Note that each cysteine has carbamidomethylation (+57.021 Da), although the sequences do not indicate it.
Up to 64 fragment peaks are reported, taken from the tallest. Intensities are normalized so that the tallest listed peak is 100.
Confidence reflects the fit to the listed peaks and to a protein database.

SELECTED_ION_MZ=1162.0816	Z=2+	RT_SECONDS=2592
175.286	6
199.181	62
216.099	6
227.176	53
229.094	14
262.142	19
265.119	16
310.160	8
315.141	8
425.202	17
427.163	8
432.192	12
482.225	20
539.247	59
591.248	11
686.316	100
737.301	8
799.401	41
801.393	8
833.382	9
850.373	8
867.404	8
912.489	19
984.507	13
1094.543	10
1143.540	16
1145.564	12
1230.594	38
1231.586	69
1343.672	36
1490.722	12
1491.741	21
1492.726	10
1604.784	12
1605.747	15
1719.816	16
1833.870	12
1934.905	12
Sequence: IIYTNNNFLSCALIFGGYDK
Confidence: 99%
Alternative assignments: none in contention
Modifications: only the fixed ones
Chemical formula: C107H159N25O31S
Error: +5.7 ppm
Share of listed intensity explained: 67%
Cleavages seen: 13 of 19
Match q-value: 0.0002
Measured neutral mass: 2322.149 Da
Fragment annotation:
199.181	a2
216.099	internal TN
227.176	b2
229.094	internal NN
262.142	y2
265.119	internal YT
425.202	y3
432.192	internal LSCA
482.225	y4
539.247	y5
686.316	y6
799.401	y7
912.489	y8
1143.540	y10
1230.594	y11
1343.672	y12
1490.722	y13
1604.784	y14

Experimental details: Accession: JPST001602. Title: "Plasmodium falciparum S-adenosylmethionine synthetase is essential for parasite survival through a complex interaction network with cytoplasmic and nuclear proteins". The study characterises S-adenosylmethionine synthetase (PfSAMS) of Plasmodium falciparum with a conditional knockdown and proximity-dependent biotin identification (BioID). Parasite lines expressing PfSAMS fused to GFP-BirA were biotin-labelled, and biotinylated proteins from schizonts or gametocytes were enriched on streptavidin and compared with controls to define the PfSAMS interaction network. The sample: organism: Plasmodium falciparum; strain: NF54; extract: streptavidin pull-down of biotinylated proteins; method: nanoLC-MS/MS Orbitrap Exploris 480 DDA positive mode. Proteins were digested with trypsin. Fragmentation = HCD.